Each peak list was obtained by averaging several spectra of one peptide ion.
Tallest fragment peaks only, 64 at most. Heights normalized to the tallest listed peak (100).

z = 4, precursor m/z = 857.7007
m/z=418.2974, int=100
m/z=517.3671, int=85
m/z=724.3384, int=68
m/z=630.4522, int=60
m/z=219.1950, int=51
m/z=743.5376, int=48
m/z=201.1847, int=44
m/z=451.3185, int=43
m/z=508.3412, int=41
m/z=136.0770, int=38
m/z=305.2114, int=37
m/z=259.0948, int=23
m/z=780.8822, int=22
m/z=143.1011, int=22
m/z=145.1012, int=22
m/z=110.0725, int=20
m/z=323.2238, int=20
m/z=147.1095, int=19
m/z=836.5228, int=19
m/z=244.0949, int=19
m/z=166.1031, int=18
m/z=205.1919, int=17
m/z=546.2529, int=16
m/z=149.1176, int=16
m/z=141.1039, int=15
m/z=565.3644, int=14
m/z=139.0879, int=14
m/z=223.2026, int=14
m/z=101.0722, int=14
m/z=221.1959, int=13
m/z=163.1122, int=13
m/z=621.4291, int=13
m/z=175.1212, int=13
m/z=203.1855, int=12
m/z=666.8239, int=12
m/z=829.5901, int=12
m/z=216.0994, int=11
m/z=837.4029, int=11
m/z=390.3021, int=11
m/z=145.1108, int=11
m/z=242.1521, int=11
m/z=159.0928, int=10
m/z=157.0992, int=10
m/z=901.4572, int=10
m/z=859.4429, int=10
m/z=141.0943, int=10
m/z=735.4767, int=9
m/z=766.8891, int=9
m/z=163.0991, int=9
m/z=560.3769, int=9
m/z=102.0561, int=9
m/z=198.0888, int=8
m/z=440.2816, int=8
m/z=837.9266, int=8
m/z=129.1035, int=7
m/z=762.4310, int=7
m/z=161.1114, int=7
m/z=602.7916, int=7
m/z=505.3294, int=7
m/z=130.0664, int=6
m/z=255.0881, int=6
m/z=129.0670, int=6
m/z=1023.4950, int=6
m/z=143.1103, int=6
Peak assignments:
101.0722: Q immonium
102.0561: E immonium
110.0725: H immonium
136.0770: Y immonium
305.2114: whole tag
451.3185: y1+
505.3294: b2+
508.3412: y2+
546.2529: b6++
602.7916: b7++
621.4291: y3+
666.8239: b8++
724.3384: b9++
735.4767: y4+
780.8822: b10++
836.5228: y5+
837.4029: b11++
901.4572: b12++
ID: (itraq8)-TVHC(cam)C(cam)ELQDILQN(deam)QYSALITNIGK(itraq8)
Probability: 0.98
PTMs: an iTRAQ 8-plex tag on the N-terminus, carbamidomethylation on C4, carbamidomethylation on C5, deamidation on N13 and an iTRAQ 8-plex tag on K24
Elemental formula: C134[13C]14H243N39[15N]2O47S2
Backbone bonds with an ion: 13 of 23
Stretches of unproven order: T1-V2, H3-E6, N13-I19

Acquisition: The biological material was derived from Escherichia coli. These are HCD spectra.